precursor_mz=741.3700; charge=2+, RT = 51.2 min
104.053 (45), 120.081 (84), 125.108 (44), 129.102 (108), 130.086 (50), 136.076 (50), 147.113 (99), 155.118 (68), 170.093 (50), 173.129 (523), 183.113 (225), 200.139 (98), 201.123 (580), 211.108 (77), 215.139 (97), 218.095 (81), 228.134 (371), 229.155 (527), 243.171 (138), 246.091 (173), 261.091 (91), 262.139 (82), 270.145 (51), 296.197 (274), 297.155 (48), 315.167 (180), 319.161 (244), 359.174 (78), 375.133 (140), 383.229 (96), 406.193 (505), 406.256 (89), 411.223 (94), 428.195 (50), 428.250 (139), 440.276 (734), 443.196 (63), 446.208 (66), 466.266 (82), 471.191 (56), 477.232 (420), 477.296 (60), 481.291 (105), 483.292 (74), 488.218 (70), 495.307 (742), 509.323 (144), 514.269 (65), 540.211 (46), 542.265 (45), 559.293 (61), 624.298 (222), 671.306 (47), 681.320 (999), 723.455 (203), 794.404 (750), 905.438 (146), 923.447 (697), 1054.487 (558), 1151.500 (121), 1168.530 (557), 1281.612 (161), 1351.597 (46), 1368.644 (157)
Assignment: LSLNMELGFASGDK
Probability correct: 99%
Modifications: none
Monoisotopic mass: 1480.7232 Da
Explained intensity: 71%
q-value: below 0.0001
Organism: Myxococcus xanthus
Observed mass: 1480.725 Da
Order taken from the database: none
Matched peaks:
104.053 45 imm(M)
120.081 84 imm(F)
125.108 44 none
129.102 108 y(1)-H2O+
130.086 50 y(1)-NH3+
136.076 50 none
147.113 99 y(1)+
155.118 68 none
170.093 50 none
173.129 523 a(2)+
183.113 225 b(2)-H2O+
200.139 98 int(LN-CO)
201.123 580 b(2)+
211.108 77 none
215.139 97 none
218.095 81 int(NM-CO)
228.134 371 int(LN)
229.155 527 none
243.171 138 none
246.091 173 int(NM)
261.091 91 int(ME)
262.139 82 y(2)+
270.145 51 none
296.197 274 b(3)-H2O+
297.155 48 int(SLN-H2O)
315.167 180 int(SLN)
319.161 244 y(3)+
359.174 78 int(LNM)
375.133 140 int(NME)
383.229 96 none
406.193 505 y(4)+
406.256 89 none
411.223 94 b(4)-NH3+
428.195 50 none
428.250 139 b(4)+
440.276 734 none
443.196 63 none
446.208 66 int(SLNM)
466.266 82 none
471.191 56 none
477.232 420 y(5)+
477.296 60 none
481.291 105 none
483.292 74 none
488.218 70 int(LNME)
495.307 742 none
509.323 144 none
514.269 65 none
540.211 46 none
542.265 45 b(5)-NH3+
559.293 61 b(5)+
624.298 222 y(6)+
671.306 47 b(6)-NH3+
681.320 999 y(7)+
723.455 203 none
794.404 750 y(8)+
905.438 146 y(9)-H2O+
923.447 697 y(9)+
1054.487 558 y(10)+
1151.500 121 y(11)-NH3+
1168.530 557 y(11)+
1281.612 161 y(12)+
1351.597 46 none
1368.644 157 y(13)+

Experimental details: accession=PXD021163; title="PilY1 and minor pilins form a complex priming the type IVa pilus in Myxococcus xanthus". The biological material was derived from Myxococcus xanthus DK 1622. Recorded for this sample: strain: DK1622 derivative. Digest: trypsin. Acquisition was done on Q Exactive.